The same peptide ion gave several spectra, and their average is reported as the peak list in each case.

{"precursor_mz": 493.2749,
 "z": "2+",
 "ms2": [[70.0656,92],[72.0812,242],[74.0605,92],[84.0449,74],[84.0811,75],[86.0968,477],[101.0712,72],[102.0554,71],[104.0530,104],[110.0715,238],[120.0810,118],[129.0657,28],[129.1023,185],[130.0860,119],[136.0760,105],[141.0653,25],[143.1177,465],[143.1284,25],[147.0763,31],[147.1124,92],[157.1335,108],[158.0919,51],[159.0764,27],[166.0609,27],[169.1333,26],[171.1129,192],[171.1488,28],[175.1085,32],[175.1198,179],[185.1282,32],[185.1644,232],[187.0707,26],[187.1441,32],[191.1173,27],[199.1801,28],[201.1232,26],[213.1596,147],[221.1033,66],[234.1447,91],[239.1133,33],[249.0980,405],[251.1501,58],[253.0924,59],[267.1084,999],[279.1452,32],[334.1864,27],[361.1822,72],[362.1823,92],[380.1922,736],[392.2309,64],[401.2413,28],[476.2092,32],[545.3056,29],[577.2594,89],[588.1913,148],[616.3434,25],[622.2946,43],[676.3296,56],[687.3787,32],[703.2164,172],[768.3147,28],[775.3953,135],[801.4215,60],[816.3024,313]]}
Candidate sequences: {"ALNAAVEAAR": "99%"}
Modifications: none | Formula: C41H72N14O14 | Theoretical neutral mass: 984.5352 Da | Stretches of unproven order: A1-L2, V6-A9
Interpreted peaks:
mz,ion
72.0812,Imm-V
84.0449,Imm-E-H2O
86.0968,Imm-L/I
102.0554,Imm-E
157.1335,a2
158.0919,y1-NH3
175.1198,y1
185.1282,b2
545.3056,y5
616.3434,y6
687.3787,y7
801.4215,y8

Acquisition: The sample was sourced from Escherichia coli. Peptide fragmentation: HCD.